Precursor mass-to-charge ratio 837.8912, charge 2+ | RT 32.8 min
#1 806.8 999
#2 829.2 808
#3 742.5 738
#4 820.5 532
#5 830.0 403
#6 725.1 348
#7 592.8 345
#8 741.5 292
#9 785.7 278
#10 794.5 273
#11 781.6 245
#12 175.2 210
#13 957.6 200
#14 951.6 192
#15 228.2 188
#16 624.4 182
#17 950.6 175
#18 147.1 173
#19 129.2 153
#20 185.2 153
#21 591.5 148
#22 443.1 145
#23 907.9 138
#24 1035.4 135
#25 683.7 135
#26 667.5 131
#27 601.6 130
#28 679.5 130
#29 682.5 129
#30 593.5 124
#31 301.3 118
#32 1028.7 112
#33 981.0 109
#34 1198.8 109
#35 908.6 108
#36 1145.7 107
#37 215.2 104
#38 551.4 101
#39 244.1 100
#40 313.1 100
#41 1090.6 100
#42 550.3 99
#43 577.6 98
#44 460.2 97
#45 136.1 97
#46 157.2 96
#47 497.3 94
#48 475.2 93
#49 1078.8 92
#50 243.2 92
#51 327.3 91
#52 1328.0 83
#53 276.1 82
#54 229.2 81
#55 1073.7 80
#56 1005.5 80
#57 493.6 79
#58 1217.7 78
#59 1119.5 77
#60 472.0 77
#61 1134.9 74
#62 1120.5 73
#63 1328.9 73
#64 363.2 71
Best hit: M[Oxidation]QSSFQPGATPPEPGK
Certainty: probable, 90%
Formula: C72H111N19O25S; Theoretical neutral mass: 1673.7719 Da; Mass error: -2.4 ppm; Bonds covered: 6 of 15; Measured neutral mass: 1673.768 Da; Order taken from the database: M1-Q2, S4-F5, Q6-T10, P11-E13, P14-G15
Fragment annotation: y1-H2O+ (129.2); y1+ (147.1); b2+ (276.1); y3+ (301.3); b3+ (363.2); y6+ (624.4); b6+ or y7+ (725.1); a7+ (794.5); precursor-H2O++ (829.2); y10+ or b9+ (950.6); y11+ (1078.8); a12+ (1217.7)

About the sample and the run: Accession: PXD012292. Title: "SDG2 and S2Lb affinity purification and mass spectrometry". Sampled organism(s): Arabidopsis thaliana. The sample: material: seedlings; time: 10 days old. Digestion protease: trypsin. These spectra were measured on Orbitrap Fusion. MS2 resolution: low (0.5 m/z tolerance).